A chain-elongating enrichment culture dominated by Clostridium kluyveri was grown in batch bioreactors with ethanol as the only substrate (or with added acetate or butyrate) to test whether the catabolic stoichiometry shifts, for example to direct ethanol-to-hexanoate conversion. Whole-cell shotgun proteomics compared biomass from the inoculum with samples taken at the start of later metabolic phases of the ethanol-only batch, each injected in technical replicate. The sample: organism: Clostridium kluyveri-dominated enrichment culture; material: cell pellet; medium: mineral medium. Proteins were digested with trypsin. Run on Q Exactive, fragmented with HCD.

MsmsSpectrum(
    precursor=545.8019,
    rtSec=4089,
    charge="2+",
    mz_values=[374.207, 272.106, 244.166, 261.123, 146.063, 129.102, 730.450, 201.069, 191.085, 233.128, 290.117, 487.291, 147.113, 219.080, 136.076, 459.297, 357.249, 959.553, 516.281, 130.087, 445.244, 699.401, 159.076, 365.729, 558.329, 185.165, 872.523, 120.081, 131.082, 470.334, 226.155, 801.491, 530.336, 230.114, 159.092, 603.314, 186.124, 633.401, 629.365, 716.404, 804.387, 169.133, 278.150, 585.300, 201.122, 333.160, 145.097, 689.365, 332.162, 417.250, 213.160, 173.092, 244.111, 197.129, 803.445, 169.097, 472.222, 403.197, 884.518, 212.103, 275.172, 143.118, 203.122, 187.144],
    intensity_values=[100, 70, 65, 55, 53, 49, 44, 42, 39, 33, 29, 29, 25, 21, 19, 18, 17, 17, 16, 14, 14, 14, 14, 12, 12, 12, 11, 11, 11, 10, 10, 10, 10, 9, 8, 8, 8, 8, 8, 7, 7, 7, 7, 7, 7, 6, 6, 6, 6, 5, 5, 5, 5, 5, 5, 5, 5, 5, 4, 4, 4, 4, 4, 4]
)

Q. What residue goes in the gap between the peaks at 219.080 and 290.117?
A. The separation is 71.037, consistent with alanine (A) at residue mass 71.037.

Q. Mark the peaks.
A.
147.113	y1
244.166	y2
357.249	y3
470.334	y4
633.401	y5
730.450	y6
365.729	y6 2+
801.491	y7
872.523	y8
959.553	y9
219.080	b2
290.117	b3
129.102	y1-H2O
130.087	y1-NH3
226.155	y2-H2O
201.069	b2-H2O
272.106	b3-H2O
191.085	a2
131.082	internal-SA-CO
159.076	internal-SA
169.097	internal-AP
212.103	internal-SAA-H2O
230.114	internal-SAA
233.128	internal-PY-CO
261.123	internal-PY
332.162	internal-APY
374.207	internal-PYL
403.197	internal-AAPY
445.244	internal-APYL
487.291	internal-PYLL
136.076	Y immonium

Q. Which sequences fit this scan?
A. MSAAPYLLPK
Estimated probability: 99%